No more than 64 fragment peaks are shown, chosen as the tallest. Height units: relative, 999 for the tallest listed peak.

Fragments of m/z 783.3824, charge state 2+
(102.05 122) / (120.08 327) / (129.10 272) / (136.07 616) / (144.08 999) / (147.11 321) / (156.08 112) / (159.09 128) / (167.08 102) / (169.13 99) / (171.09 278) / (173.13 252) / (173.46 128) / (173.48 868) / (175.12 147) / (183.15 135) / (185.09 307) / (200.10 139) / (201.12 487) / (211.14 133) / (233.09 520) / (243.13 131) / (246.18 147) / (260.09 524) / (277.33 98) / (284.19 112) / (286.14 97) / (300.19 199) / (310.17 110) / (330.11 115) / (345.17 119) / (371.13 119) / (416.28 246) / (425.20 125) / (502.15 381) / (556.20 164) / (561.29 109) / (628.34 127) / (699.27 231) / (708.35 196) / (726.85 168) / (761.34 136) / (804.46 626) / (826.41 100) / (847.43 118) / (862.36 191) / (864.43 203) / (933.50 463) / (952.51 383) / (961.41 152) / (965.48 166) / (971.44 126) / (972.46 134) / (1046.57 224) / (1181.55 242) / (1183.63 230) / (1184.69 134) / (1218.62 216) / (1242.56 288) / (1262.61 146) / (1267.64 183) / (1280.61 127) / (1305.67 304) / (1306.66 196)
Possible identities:
  EMSGDLESGMLAVVK (0.99)
Mass error: +1.6 ppm; Bonds covered: 8 of 14; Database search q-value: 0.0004; Order not shown by the fragments: E1-M2, G4-D5, S8-L11, A12-V13
Matched peaks:
804.46	y8+
260.09	internal SGD
233.09	a2+
933.50	y9+
502.15	b5-H2O+
147.11	y1+
1305.67	y13+
129.10	y1-H2O+
416.28	y4+
1046.57	y10+
1218.62	y12+
246.18	y2+
102.05	a1+
330.11	b3-H2O+
284.19	internal LAV

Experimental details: Sample from Labeo rohita. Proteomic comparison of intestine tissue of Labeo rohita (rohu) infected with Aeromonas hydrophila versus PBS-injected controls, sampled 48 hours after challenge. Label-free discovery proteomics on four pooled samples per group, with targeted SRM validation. Experimental condition: material: intestine tissue; treatment: vehicle (PBS injection); time: 48 hours post infection. Digestion enzyme: trypsin. Instrument used: Orbitrap Fusion. Fragmentation used: HCD.